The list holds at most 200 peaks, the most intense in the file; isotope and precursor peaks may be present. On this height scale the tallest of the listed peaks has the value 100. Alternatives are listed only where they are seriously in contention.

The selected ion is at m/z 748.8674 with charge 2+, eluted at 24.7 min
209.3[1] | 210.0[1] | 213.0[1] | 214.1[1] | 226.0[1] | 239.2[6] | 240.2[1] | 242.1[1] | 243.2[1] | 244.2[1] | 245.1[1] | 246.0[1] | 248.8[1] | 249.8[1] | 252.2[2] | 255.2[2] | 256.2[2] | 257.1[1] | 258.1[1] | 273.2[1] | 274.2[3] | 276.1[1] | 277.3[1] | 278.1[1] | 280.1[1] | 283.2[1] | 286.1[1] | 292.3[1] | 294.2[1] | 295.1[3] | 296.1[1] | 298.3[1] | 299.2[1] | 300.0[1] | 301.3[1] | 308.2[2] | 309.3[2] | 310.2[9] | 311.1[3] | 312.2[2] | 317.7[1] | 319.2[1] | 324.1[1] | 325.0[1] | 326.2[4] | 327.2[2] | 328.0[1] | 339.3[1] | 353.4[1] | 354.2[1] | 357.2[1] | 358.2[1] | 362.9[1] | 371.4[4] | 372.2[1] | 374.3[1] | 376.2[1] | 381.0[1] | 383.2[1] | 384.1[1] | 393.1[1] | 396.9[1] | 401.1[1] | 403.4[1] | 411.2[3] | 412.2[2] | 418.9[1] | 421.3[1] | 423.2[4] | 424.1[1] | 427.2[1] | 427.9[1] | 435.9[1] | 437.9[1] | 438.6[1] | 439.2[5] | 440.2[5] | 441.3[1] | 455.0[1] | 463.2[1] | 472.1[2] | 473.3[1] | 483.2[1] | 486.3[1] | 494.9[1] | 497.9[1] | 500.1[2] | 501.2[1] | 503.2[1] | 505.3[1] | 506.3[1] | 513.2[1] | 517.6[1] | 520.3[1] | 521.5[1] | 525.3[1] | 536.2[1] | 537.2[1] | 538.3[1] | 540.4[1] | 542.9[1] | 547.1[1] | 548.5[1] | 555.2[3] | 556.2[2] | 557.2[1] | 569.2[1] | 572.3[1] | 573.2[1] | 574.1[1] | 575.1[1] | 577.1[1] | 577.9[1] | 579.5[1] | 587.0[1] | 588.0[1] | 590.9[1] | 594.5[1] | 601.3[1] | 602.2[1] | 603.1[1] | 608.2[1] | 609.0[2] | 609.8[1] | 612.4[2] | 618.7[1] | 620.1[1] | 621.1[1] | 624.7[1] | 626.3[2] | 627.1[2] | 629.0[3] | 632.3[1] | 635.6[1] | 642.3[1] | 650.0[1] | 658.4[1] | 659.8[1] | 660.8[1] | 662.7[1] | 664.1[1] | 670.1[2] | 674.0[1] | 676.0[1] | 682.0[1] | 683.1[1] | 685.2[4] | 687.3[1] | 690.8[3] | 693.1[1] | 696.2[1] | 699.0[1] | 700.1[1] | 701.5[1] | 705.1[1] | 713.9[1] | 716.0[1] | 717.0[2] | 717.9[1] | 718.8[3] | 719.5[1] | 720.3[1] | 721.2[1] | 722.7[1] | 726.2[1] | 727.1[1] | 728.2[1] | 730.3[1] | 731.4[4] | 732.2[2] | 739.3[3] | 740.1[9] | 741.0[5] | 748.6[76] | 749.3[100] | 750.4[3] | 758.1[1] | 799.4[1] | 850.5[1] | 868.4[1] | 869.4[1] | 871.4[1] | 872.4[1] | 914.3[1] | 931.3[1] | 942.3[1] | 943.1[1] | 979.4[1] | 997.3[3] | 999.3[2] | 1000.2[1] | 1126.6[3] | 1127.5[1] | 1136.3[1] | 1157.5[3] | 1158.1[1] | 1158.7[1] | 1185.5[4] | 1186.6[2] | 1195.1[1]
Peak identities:
555.2 y4
626.3 y5 +A
739.3 y6 +L
868.4 y7 +E
997.3 y8 +E
1126.6 y9 +E
256.2 b2 +VR
371.4 b3 +D
500.1 b4 +E
871.4 b7 +EEL
942.3 b8 +A
999.3 b9 +G
1185.5 b10 +W
979.4 y8-H2O
354.2 b3-NH3
483.2 b4-NH3
472.1 a4
740.1 p-H2O^2+
372.2 b3 13C
501.2 b4 13C
872.4 b7 13C
943.1 b8 13C
1000.2 b9 13C
1127.5 y9 13C
1186.6 b10 13C
Suggested sequence: VRDEEELAGWHR - very strong
Mods: none
Monoisotopic mass: 1495.7168 Da
Precursor error: +2.3 ppm
Bond coverage: 9 of 11
Protein's organism: Bacillus subtilis
Measured neutral mass: 1495.720 Da
Residues whose order the peaks leave open: V1-R2, H11-R12

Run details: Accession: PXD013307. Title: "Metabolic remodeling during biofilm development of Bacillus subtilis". The material is from Bacillus subtilis subsp. subtilis NCIB 3610 = ATCC 6051 = DSM 10. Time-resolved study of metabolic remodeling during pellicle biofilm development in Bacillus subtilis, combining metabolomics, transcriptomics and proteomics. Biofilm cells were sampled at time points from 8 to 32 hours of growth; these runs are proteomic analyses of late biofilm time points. Cell pellets lysed in 6 M guanidine HCl with heating, methanol precipitation, reduction/alkylation (TCEP/CAA) in urea, overnight trypsin digestion, Strata-X desalting; peptides analysed by nanoLC-MS/MS on Orbitrap instruments. Sample details: strain: NCIB 3610; material: pellicle biofilm cells; time: 32 h. Cleaved with trypsin. These are HCD spectra. The fragment scans are low resolution (about ±0.5 m/z).